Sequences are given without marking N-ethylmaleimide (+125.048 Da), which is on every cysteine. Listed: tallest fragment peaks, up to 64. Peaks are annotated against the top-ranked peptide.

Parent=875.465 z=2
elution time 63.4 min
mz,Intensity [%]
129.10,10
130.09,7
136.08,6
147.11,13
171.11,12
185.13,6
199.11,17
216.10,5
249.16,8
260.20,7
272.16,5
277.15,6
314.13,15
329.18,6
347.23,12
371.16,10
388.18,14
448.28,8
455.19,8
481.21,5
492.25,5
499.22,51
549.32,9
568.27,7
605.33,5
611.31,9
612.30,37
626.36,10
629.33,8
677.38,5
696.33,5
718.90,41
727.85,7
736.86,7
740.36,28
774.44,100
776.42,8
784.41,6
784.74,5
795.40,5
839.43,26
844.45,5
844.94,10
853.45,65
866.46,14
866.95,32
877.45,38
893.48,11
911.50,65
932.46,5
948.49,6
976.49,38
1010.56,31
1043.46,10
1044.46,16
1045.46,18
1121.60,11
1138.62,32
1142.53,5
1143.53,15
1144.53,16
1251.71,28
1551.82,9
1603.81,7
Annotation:
129.10	y1-H2O
130.09	y1-NH3
147.11	y1
171.11	a2
199.11	b2
260.20	y2
314.13	b3
347.23	y3
371.16	b4
448.28	y4
481.21	b5-H2O
499.22	b5
549.32	y5
612.30	b6
626.36	y11++
677.38	y6
718.90	y13++
736.86	b14-H2O++
740.36	b7
774.44	y7
776.42	y14++
839.43	b8
866.46	prec-H2O++
866.95	prec-NH3++
893.48	y8-H2O
911.50	y8
948.49	a9
976.49	b9
1010.56	y9
1121.60	y10-NH3
1138.62	y10
1251.71	y11
1551.82	y14
1603.81	b15
Possible peptides:
#1 [Delta:H(2)C(2)]-TADGQLQVHPQTTSLK 0.85
Mods: an acetaldehyde adduct on the N-terminus
Monoisotopic mass: 1748.9057 Da
Share of listed intensity explained: 68%
Protein: Inositol-3-phosphate synthase (Inos, O97477)
Precursor neutral mass: 1748.915 Da
Stretches of unproven order: T1-A2

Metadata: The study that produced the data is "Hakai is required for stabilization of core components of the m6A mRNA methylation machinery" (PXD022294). The origin of the sample is Drosophila melanogaster. Recorded for this sample: strain: S2R+; material: cells; silac mix: Hakai knockdown (heavy) vs lacZ control knockdown (light), forward. Digestion of the proteins employed trypsin. The instrument in this experiment was Q Exactive Plus; ions were fragmented by HCD.